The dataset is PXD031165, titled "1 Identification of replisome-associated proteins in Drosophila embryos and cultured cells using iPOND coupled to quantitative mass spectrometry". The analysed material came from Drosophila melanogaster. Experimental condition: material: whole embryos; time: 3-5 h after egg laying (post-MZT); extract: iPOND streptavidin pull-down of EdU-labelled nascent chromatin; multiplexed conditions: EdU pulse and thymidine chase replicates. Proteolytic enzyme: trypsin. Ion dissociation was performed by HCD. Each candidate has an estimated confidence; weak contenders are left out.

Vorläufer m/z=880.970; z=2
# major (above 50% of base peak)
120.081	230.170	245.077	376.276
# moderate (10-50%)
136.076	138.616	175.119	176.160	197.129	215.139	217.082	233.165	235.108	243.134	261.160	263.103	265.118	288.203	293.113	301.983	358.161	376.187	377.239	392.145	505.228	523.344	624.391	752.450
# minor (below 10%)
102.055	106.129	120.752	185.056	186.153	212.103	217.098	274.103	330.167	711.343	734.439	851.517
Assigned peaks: 376.276 -> y1, 523.344 -> y2, 624.391 -> y3, 752.450 -> y4, 851.517 -> y5, 261.160 -> b2, 376.187 -> b3, 505.228 -> b4, 734.439 -> y4-H2O, 233.165 -> a2, 358.161 -> internal-DEI, 392.145 -> internal-FDE, 102.055 -> imm E, 120.081 -> imm F, 136.076 -> imm Y, 230.170 -> intact tag
Peptide: IFDEIEYVQTFK[TMT6plex] (prob. 0.99)
PTMs: a TMT 6/10/11-plex tag on K12
Molecular formula: C81[13C]4H126N15[15N]O24
Monoisotopic mass: 1759.9235 Da
Share of listed intensity explained: 57%
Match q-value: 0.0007
Protein: Serine/threonine-protein phosphatase 4 regulatory subunit 3 (flfl, Q9VFS5)
Residues: 613-624
Organism: Drosophila melanogaster
Order taken from the database: I1-F2, I5-Y7